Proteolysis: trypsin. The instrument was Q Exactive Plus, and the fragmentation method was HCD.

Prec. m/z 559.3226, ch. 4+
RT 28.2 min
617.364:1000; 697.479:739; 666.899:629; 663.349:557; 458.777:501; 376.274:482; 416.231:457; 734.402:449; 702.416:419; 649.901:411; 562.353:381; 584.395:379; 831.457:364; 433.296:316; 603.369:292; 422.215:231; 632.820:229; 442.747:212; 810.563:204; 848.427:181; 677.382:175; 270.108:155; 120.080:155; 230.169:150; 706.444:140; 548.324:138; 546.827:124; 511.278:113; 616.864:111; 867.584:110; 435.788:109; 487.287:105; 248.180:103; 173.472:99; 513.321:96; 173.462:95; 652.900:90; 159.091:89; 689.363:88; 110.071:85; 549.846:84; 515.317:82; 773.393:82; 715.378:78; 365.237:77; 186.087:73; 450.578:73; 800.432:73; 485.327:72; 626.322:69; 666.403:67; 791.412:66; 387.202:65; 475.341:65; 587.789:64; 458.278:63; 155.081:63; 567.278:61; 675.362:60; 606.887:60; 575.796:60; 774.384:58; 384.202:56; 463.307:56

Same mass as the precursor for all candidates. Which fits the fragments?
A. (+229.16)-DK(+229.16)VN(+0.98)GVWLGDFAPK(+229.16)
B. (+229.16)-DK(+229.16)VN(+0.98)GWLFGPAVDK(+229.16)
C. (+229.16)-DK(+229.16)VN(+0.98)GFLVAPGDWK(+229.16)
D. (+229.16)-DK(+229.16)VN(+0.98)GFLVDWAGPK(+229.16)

Answer C: (+229.16)-DK(+229.16)VN(+0.98)GFLVAPGDWK(+229.16).

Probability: 0.95
Matched peaks: b7^2 (617.364), b8^2 (666.899), b4^2 (458.777), y1 (376.274), y5^2 (416.231), y4 (734.402), b9^2 (702.416), y2 (562.353), y5 (831.457), y6-18^2 (442.747), y3 (677.382), internal PGD (270.108), imm F (120.080), tag ion (230.169), b5^2 (487.287), imm W (159.091), internal PG (155.081)